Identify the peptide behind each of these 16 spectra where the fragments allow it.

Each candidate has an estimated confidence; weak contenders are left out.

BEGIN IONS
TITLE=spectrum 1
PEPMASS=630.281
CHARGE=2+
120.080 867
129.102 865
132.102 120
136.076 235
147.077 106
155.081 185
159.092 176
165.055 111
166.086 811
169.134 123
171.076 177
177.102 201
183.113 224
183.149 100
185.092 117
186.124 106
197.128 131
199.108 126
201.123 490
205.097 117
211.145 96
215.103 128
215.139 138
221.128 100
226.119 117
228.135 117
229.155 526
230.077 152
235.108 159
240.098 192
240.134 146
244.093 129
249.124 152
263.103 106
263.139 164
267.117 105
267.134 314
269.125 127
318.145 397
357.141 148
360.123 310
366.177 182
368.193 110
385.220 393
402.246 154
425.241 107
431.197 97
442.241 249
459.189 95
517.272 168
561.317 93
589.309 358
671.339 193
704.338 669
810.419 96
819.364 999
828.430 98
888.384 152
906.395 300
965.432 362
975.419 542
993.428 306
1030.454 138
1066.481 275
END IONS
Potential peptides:
  RIDGFDDSSTF	99%
Chemical formula: C54H78N14O21 | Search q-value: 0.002
What each peak is:
m/z 120.080: imm(F)
m/z 166.086: y1
m/z 177.102: int(GF-28)
m/z 205.097: int(GF)
m/z 235.108: int(FD-28)
m/z 249.124: y2-18
m/z 263.103: int(FD)
m/z 267.134: y2
m/z 368.193: b3-17
m/z 385.220: b3
m/z 442.241: b4
m/z 561.317: a5
m/z 589.309: b5
m/z 704.338: b6
m/z 819.364: b7
m/z 888.384: b8-18
m/z 906.395: b8
m/z 965.432: a9
m/z 975.419: b9-18
m/z 993.428: b9

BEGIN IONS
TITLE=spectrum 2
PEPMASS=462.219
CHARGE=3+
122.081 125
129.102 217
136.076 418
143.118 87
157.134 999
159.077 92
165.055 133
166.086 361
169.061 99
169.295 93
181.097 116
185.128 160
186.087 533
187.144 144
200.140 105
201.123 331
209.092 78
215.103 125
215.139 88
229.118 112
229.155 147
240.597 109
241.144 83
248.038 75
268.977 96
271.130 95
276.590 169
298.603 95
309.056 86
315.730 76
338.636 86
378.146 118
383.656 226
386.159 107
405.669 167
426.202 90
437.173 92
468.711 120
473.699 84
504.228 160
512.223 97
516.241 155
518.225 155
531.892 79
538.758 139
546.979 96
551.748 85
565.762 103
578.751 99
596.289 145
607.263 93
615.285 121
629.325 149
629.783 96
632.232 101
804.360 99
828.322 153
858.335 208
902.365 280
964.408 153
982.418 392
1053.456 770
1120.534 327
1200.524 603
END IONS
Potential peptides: none found

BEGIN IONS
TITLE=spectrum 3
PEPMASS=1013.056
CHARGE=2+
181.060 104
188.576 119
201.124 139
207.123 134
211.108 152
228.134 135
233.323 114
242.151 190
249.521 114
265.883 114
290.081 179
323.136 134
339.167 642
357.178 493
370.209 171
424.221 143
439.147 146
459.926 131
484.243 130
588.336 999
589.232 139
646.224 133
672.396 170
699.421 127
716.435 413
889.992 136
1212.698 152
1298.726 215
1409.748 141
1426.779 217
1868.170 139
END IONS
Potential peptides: unidentified

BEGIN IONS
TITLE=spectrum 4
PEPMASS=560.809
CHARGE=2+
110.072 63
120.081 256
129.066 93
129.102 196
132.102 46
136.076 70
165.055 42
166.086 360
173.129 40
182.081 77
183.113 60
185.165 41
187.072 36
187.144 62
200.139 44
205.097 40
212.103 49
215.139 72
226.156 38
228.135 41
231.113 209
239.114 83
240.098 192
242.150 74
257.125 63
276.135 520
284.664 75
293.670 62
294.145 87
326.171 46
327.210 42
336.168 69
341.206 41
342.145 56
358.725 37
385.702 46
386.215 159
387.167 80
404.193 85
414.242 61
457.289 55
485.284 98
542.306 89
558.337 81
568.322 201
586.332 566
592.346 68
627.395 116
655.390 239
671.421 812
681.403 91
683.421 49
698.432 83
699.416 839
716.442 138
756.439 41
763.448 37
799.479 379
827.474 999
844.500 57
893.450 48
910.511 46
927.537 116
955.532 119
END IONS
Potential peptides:
  AGTRVTIQQF	98%
Chemical formula: C49H81N15O15 | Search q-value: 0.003
What each peak is:
m/z 120.081: imm(F)
m/z 129.066: b2
m/z 166.086: y1
m/z 187.144: int(TI-28)
m/z 212.103: b3-18
m/z 215.139: int(TI)
m/z 242.150: int(IQ)
m/z 257.125: int(QQ)
m/z 276.135: y2-18
m/z 284.664: b6-18(2+)
m/z 293.670: b6(2+)
m/z 294.145: y2
m/z 341.206: b7-18(2+)
m/z 386.215: b4
m/z 404.193: y3-18
m/z 414.242: b8(2+)
m/z 457.289: a5
m/z 485.284: b5
m/z 558.337: a6
m/z 568.322: b6-18
m/z 586.332: b6
m/z 671.421: a7
m/z 681.403: b7-18
m/z 699.416: b7
m/z 799.479: a8
m/z 827.474: b8
m/z 927.537: a9
m/z 955.532: b9

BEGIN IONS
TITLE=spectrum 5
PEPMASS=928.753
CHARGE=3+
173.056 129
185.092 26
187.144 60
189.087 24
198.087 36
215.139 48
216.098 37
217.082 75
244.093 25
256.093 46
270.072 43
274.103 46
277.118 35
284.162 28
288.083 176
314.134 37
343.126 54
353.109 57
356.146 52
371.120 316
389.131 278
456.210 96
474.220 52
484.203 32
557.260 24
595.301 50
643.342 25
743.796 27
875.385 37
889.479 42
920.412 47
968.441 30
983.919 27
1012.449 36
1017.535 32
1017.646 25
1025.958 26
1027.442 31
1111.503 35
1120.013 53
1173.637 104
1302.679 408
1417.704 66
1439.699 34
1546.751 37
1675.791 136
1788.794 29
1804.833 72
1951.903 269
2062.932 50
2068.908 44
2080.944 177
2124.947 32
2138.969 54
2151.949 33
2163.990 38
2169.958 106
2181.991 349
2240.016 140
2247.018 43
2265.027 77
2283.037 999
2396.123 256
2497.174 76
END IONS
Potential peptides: unidentified

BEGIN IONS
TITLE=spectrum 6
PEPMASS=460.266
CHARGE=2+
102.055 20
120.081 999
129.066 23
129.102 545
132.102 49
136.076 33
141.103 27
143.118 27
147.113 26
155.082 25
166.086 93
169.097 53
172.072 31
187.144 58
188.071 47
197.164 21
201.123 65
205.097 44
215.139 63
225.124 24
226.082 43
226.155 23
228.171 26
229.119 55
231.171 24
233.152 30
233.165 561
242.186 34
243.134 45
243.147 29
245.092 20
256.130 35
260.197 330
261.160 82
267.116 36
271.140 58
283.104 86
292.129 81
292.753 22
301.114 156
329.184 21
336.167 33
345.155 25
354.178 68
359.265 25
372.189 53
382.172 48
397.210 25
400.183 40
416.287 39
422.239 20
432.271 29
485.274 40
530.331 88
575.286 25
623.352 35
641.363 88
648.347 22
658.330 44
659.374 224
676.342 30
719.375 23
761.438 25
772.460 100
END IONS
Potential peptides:
  FLENGVKL	99%
Chemical formula: C43H70N10O12 | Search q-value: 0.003
What each peak is:
m/z 102.055: imm(E)
m/z 120.081: imm(F)
m/z 132.102: y1
m/z 172.072: int(NG)
m/z 215.139: int(LE-28)
m/z 225.124: int(LE-18)
m/z 228.171: int(VK)
m/z 233.165: a2
m/z 242.186: y2-18
m/z 243.134: int(LE)
m/z 243.147: b2-18
m/z 260.197: y2
m/z 261.160: b2
m/z 271.140: int(NGV)
m/z 283.104: int(ENG-18)
m/z 301.114: int(ENG)
m/z 359.265: y3
m/z 372.189: b3-18
m/z 400.183: int(ENGV)
m/z 416.287: y4
m/z 530.331: y5
m/z 641.363: y6-18
m/z 659.374: y6
m/z 772.460: y7

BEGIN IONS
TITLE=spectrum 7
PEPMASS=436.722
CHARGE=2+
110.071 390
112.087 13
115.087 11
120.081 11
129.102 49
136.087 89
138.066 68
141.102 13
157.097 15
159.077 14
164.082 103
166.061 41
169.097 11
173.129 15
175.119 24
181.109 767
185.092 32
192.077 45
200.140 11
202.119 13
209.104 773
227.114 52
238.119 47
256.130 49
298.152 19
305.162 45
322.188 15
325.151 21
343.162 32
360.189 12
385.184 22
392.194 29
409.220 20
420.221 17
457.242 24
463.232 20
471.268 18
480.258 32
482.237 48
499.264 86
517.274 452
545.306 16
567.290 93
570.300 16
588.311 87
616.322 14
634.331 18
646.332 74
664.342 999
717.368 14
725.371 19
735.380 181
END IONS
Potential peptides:
  HAPSASRF	99%
Chemical formula: C38H57N13O11 | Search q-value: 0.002
What each peak is:
m/z 110.071: imm(H)
m/z 112.087: imm(R-17)
m/z 120.081: imm(F)
m/z 141.102: int(AP-28)
m/z 157.097: int(PS-28)
m/z 159.077: int(SA)
m/z 169.097: int(AP)
m/z 181.109: a2
m/z 185.092: int(PS)
m/z 209.104: b2
m/z 238.119: int(APS-18)
m/z 256.130: int(APS)
m/z 305.162: y2-17
m/z 322.188: y2
m/z 343.162: int(PSAS)
m/z 392.194: y3-17
m/z 409.220: y3
m/z 463.232: y4-17
m/z 480.258: y4
m/z 499.264: int(PSASR)
m/z 567.290: y5
m/z 646.332: y6-18
m/z 664.342: y6
m/z 717.368: y7-18
m/z 735.380: y7

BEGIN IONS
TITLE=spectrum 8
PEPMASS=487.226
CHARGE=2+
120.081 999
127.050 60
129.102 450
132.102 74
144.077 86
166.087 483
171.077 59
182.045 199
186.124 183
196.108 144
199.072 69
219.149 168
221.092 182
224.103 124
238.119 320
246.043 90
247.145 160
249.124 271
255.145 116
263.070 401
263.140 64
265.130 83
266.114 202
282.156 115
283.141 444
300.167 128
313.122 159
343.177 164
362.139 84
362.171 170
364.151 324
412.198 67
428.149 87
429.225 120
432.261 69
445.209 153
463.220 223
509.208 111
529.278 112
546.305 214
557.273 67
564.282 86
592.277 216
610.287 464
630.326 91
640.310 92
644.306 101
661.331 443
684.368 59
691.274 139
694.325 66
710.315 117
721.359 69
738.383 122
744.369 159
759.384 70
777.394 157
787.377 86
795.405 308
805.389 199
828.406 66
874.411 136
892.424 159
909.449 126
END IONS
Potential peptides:
  NGKFVDM[Oxidation]F	90%
Chemical formula: C44H64N10O13S | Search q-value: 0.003
What each peak is:
m/z 120.081: imm(F)
m/z 144.077: a2
m/z 166.087: y1
m/z 249.124: y2-64
m/z 282.156: b3-18
m/z 283.141: b3-17
m/z 300.167: b3
m/z 313.122: y2
m/z 362.139: int(VDM[Oxidation])
m/z 362.171: int(FVD)
m/z 364.151: y3-64
m/z 428.149: y3
m/z 429.225: b4-18
m/z 432.261: int(GKFV)
m/z 463.220: y4-64
m/z 509.208: y4-18
m/z 529.278: b5-17
m/z 546.305: b5
m/z 610.287: y5-64
m/z 644.306: b6-17
m/z 661.331: b6
m/z 738.383: y6-64
m/z 744.369: b7-64
m/z 795.405: y7-64

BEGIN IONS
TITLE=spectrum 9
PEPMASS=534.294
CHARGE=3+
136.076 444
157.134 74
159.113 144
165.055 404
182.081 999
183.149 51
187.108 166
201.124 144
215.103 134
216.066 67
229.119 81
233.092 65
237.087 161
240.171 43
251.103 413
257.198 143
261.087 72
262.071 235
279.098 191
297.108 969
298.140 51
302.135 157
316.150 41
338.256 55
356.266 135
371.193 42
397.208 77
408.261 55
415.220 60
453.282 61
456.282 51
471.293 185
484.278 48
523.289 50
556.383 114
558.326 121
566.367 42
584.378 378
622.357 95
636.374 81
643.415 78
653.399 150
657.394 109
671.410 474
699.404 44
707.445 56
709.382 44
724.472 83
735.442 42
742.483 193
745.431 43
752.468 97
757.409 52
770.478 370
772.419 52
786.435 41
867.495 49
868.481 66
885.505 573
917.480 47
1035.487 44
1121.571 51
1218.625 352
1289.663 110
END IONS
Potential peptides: no reliable match

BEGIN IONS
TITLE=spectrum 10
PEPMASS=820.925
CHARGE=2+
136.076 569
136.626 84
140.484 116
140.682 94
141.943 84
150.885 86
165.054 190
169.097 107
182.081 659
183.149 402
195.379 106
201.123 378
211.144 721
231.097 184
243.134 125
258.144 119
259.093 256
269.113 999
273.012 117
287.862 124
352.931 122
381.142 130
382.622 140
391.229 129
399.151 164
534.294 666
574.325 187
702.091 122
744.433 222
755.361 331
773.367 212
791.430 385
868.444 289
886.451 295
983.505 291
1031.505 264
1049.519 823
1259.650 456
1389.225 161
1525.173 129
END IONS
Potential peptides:
  EETGVKELYPLLSY	99%
Chemical formula: C76H117N15O25 | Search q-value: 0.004
What each peak is:
m/z 136.076: imm(Y)
m/z 182.081: y1
m/z 183.149: int(PL-28)
m/z 201.123: int(LS)
m/z 211.144: int(PL)
m/z 231.097: a2
m/z 243.134: int(EL)
m/z 258.144: int(KE)
m/z 259.093: b2
m/z 269.113: y2
m/z 399.151: b4-18
m/z 534.294: int(KELY)
m/z 574.325: y5-18
m/z 755.361: b7-18
m/z 773.367: b7
m/z 868.444: b8-18
m/z 886.451: b8
m/z 1031.505: b9-18
m/z 1049.519: b9
m/z 1259.650: b11

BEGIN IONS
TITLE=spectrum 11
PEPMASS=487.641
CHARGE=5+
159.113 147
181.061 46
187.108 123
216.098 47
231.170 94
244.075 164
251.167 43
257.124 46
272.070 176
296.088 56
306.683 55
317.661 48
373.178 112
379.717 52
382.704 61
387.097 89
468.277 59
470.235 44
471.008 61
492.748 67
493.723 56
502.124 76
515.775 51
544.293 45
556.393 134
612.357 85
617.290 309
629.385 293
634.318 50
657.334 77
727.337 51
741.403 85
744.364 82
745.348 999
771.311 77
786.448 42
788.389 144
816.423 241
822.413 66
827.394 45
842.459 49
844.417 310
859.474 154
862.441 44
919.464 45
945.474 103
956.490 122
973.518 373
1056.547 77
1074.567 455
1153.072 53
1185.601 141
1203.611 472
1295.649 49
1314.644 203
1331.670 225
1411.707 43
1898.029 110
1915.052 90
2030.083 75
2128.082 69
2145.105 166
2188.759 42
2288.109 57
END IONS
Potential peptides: unknown

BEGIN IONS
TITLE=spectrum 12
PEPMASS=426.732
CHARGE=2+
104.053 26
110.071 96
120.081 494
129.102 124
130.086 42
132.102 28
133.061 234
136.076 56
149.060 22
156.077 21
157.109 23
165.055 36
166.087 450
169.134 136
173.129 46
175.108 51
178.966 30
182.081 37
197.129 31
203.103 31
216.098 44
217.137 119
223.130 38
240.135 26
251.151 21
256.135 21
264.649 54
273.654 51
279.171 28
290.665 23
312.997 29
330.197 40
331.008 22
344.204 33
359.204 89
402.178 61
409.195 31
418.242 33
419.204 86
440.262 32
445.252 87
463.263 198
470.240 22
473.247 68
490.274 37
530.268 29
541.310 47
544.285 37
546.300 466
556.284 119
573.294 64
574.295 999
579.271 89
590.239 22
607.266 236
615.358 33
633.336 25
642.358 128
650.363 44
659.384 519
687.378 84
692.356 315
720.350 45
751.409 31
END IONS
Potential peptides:
  TTRSQIF	80%
What each peak is:
m/z 120.081: imm(F)
m/z 166.087: y1
m/z 175.108: a2
m/z 203.103: b2
m/z 279.171: y2
m/z 359.204: b3
m/z 473.247: int(TRSQ)
m/z 546.300: a5
m/z 556.284: b5-18
m/z 574.295: b5
m/z 633.336: y5-17
m/z 650.363: y5
m/z 659.384: a6
m/z 687.378: b6
m/z 751.409: y6

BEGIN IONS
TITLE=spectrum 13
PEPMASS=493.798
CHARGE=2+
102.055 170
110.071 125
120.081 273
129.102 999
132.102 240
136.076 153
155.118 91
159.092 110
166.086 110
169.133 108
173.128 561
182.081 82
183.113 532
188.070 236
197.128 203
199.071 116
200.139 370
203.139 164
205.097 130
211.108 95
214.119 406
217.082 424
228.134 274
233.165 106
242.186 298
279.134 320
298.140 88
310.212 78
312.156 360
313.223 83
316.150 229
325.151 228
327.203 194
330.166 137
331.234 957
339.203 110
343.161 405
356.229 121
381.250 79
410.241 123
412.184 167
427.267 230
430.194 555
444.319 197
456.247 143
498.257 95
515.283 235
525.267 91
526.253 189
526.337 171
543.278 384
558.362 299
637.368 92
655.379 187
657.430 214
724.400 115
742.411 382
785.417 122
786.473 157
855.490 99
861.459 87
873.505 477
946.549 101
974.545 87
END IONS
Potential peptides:
  ISEVNIKAL	99%
Chemical formula: C44H79N11O14 | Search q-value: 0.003
What each peak is:
m/z 102.055: imm(E)
m/z 132.102: y1
m/z 173.128: a2
m/z 183.113: b2-18
m/z 203.139: y2
m/z 298.140: int(SEV-18)
m/z 312.156: b3-18
m/z 313.223: y3-18
m/z 316.150: int(SEV)
m/z 325.151: int(EVN-18)
m/z 327.203: int(VNI)
m/z 330.166: b3
m/z 331.234: y3
m/z 343.161: int(EVN)
m/z 356.229: int(NIK)
m/z 427.267: int(NIKA)
m/z 430.194: int(SEVN)
m/z 444.319: y4
m/z 456.247: int(EVNI)
m/z 515.283: a5
m/z 525.267: b5-18
m/z 526.253: b5-17
m/z 543.278: b5
m/z 558.362: y5
m/z 657.430: y6
m/z 786.473: y7
m/z 855.490: b8
m/z 873.505: y8

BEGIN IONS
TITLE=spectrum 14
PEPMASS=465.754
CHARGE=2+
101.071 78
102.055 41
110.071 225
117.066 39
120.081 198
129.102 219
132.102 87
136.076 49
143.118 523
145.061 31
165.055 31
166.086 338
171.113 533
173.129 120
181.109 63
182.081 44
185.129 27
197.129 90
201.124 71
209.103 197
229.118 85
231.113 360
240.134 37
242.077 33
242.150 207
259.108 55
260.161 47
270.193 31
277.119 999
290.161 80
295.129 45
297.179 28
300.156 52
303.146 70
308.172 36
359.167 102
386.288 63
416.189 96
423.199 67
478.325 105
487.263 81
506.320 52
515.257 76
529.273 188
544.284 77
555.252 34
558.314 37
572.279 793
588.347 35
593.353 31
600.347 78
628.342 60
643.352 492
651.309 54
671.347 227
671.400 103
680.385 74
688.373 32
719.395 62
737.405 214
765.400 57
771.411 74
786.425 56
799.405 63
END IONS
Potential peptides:
  RSDGVGVQL	95%
Chemical formula: C38H67N13O14 | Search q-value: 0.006
What each peak is:
m/z 101.071: imm(Q)
m/z 132.102: y1
m/z 242.150: y2-18
m/z 260.161: y2
m/z 359.167: b3
m/z 416.189: b4
m/z 487.263: a5
m/z 515.257: b5
m/z 544.284: a6
m/z 555.252: b6-17
m/z 572.279: b6
m/z 643.352: a7
m/z 671.347: b7
m/z 771.411: a8
m/z 799.405: b8

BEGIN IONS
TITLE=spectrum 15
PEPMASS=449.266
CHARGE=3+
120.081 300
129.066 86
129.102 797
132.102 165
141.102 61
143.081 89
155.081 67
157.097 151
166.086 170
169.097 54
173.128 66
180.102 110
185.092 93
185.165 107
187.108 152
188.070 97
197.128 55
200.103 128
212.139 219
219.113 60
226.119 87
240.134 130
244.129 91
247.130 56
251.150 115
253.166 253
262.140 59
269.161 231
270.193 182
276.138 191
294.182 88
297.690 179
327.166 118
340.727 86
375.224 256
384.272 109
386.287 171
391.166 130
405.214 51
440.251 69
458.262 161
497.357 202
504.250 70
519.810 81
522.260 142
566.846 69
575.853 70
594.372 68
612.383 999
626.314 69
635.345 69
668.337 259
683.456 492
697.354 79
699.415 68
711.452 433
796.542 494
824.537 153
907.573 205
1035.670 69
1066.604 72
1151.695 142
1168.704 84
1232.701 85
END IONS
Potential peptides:
  IRVKDVIM[Oxidation]KDL	99%
Chemical formula: C59H108N16O17S | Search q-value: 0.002
What each peak is:
m/z 132.102: y1
m/z 247.130: y2
m/z 253.166: b2-17
m/z 270.193: b2
m/z 297.690: b5-18(2+)
m/z 375.224: y3
m/z 384.272: int(RVK)
m/z 391.166: int(M[Oxidation]KD)
m/z 458.262: y4-64
m/z 497.357: b4
m/z 504.250: y4-18
m/z 522.260: y4
m/z 594.372: b5-18
m/z 612.383: b5
m/z 635.345: y5
m/z 683.456: a6
m/z 711.452: b6
m/z 796.542: a7
m/z 824.537: b7
m/z 907.573: b8-64
m/z 1035.670: b9-64
m/z 1168.704: y10-64
m/z 1232.701: y10

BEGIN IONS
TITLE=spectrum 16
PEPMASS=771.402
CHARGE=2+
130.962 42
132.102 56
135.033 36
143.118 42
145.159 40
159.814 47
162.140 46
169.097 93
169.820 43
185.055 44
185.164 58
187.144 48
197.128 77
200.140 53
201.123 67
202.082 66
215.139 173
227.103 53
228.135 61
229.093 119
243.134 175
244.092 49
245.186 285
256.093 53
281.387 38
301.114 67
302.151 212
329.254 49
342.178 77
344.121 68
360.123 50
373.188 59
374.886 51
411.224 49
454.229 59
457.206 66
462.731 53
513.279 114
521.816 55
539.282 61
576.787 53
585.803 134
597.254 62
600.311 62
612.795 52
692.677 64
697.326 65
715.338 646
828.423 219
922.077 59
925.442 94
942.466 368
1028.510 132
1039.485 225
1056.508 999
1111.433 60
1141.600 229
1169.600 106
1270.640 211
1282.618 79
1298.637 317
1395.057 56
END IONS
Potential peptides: no confident match

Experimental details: Organism: Caenorhabditis elegans. Digestion protease: chymotrypsin.